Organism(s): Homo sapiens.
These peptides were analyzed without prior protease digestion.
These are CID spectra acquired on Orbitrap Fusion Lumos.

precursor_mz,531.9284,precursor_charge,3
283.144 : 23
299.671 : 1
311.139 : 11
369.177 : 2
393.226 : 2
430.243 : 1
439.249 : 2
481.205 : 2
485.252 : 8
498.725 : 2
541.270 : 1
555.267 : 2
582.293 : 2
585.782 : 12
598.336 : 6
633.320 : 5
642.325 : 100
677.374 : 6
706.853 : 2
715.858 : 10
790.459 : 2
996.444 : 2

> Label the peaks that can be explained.
485.252	y3 +FRY
598.336	y4 +I
299.671	y4++
585.782	y9++
642.325	y10++ +I
715.858	y11++ +F
311.139	b2 +YF
996.444	b8
498.725	b8++
555.267	b9++ +I
706.853	b11++ +FR
633.320	y10-H2O++
283.144	a2

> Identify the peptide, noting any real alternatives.
#1 YFIDRDGEIFRY (99%)

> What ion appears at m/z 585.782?
m/z 585.782, ion y9++, the last 9 residues (DRDGEIFRY), charge 2+.